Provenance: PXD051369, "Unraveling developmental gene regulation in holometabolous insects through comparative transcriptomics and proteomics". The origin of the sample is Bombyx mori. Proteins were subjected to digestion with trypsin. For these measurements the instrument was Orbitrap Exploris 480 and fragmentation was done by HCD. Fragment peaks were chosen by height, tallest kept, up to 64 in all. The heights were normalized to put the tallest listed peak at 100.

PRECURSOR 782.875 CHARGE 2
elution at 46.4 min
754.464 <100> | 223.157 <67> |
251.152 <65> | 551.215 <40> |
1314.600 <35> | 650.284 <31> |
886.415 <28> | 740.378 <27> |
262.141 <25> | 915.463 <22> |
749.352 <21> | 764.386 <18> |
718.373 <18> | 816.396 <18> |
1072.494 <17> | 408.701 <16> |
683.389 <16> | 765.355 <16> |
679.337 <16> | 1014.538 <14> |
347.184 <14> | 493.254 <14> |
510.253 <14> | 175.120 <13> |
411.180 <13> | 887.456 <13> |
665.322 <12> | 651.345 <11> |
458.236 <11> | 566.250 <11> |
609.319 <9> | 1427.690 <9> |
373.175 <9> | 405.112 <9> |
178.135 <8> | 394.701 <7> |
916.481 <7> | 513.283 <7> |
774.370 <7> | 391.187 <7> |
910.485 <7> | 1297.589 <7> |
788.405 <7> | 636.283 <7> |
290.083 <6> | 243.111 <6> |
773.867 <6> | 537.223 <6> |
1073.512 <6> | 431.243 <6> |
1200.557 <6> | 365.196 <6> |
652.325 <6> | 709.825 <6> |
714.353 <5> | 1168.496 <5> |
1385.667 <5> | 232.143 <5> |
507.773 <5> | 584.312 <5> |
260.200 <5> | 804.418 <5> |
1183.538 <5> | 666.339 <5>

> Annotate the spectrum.
y2	262.141
y3	391.187
y4	551.215
y5	650.284
y6	749.352
y7	886.415
y8	1072.494
y9	1200.557
y10	1314.600
y11	1427.690
y11++	714.353
b2	251.152
b3	365.196
b4	493.254
b5	679.337
b6	816.396
b6++	408.701
b7	915.463
b7++	458.236
b8	1014.538
b8++	507.773
b11++	709.825
y3-H2O	373.175
y9-NH3	1183.538
b3-H2O	347.184
a2	223.157
a5	651.345
a6	788.405
prec-H2O++	773.867
prec-NH3++	774.370
internal NQ	243.111
internal C(cam)E	290.083
internal C(cam)ED	405.112
internal NQWH	566.250

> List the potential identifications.
HLNQWHVVC(cam)EDK
Conf.: 99%

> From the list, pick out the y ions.
y2, y3, y4, y5, y6, y7, y8, y9, y10 and y11.